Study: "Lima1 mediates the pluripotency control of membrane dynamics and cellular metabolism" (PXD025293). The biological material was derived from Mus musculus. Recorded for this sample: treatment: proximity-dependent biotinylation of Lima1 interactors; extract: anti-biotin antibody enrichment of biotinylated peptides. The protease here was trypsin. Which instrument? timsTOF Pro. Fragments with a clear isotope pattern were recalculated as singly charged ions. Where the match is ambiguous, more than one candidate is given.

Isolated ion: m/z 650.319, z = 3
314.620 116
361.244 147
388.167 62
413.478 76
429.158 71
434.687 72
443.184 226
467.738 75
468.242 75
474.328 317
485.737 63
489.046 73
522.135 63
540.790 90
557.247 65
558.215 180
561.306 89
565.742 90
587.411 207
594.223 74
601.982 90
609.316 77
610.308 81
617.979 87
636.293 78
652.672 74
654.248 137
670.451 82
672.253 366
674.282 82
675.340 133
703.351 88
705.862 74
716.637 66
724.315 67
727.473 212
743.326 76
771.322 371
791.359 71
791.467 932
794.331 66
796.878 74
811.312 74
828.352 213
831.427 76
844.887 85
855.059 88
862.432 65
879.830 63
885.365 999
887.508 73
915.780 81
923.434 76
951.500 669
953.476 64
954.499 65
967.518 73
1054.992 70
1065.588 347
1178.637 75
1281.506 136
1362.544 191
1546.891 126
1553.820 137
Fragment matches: 361.244 y3 +TLK; 474.328 y4 +L; 587.411 y5 +I; 791.467 y7 +GM(+15.99); 951.500 y8 +C(+57.02); 561.306 y10++ +GL; 558.215 b4; 672.253 b5 +N; 771.322 b6 +V; 828.352 b7 +G; 885.365 b8 +G; 443.184 b8++; 1362.544 b12; 670.451 y6-CH4SO; 727.473 y7-CH4SO; 467.738 y8-NH3++; 654.248 b5-H2O; 811.312 b7-NH3; 743.326 a6; 388.167 int(GGLC(+57.02)); 468.242 y8-NH3++ isotope
Putative IDs:
1. M(+15.99)HWSNVGGLC(+57.02)GM(+15.99)ILTLK (very high)
Modified residues: oxidation on M1, carbamidomethylation on C10 and oxidation on M12
Chemical formula: C84H137N23O24S3
Theoretical neutral mass: 1947.9369 Da
Bonds covered: 10 of 16
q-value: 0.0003
Protein match: Zinc phosphodiesterase ELAC protein 2 (Elac2, Q80Y81)
Residues: 105-121
Species: Mus musculus
Order not fixed by the main ion series: M1-S4, G11-M12, T15-K17